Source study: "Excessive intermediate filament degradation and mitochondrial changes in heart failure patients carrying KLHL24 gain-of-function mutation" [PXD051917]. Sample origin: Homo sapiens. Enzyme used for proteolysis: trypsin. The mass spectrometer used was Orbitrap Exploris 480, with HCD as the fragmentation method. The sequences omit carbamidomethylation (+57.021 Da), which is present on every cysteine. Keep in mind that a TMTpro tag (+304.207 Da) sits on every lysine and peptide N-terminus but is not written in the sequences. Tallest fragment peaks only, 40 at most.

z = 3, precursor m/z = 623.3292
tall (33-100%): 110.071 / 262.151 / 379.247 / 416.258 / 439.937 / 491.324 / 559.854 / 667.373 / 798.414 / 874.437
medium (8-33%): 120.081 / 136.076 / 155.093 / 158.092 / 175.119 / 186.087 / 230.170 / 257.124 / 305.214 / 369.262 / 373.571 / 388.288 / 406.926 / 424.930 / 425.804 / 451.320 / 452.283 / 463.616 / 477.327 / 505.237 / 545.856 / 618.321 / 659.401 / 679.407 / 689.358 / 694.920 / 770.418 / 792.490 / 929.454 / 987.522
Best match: FTNMMM(ox)IGGNK [98%]
From protein: Small ribosomal subunit protein uS7m (MRPS7, Q9Y2R9)
Measured neutral mass: 1866.966 Da
Stretches of unproven order: T2-N3, G8-N10
Matched peaks: F immonium 120.081; cleaved tag 305.214; y1 451.320; b1 452.283; b3 667.373; y4 679.407; a4 770.418; y5 792.490; b4 798.414; b5 929.454
Apparently also in the isolation window: KLMHQAALLGQALQDSR [z=4] - y1 175.119; y2 262.151; y4 505.237; y5 618.321; y6 689.358; y8 874.437; y9 987.522